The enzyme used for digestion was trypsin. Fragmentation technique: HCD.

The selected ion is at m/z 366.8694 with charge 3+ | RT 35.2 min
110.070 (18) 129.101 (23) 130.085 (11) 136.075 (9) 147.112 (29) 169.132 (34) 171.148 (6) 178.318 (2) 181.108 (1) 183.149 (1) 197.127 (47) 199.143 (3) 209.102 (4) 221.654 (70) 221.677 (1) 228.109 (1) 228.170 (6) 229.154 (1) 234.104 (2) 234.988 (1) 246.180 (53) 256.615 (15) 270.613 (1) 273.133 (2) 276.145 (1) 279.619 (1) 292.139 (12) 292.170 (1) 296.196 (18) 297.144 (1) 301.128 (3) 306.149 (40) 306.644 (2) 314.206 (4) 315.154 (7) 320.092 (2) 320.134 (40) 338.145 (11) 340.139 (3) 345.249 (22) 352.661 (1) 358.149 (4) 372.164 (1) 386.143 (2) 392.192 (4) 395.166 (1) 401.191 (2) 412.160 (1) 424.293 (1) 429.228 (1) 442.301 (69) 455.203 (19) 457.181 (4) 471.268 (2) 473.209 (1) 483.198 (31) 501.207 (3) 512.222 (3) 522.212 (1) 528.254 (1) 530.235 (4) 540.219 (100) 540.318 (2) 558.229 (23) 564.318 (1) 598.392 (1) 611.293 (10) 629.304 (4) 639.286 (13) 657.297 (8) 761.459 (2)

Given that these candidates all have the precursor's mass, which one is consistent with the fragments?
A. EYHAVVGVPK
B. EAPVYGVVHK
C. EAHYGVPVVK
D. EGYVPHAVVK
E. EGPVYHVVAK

EAHYGVPVVK, choice C.

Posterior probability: 0.99
Peak labels: {"b5-18": 540.219, "y4^2": 221.654, "y4": 442.301, "y2": 246.180, "int(VP)": 197.127, "b3-18": 320.134, "int(VP-28)": 169.132, "b4-18": 483.198, "y1": 147.112, "b5": 558.229, "y1-18": 129.101, "y3": 345.249, "imm(H)": 110.070, "int(VPV)": 296.196, "b6-18": 639.286, "y1-17": 130.085, "b3": 338.145, "imm(Y)": 136.075, "b6": 657.297, "y2-18": 228.170, "int(VV-28)": 171.148, "a6": 629.304, "int(HYG)": 358.149, "a5": 530.235, "int(AH)": 209.102, "int(VV)": 199.143, "int(HY)": 301.128, "b4": 501.207, "int(HY-28)": 273.133, "y7": 761.459, "int(AHY)": 372.164, "y2-17": 229.154, "int(AH-28)": 181.108, "y4-18": 424.293, "b5-18^2": 270.613, "y6": 598.392, "b5^2": 279.619, "a4": 473.209}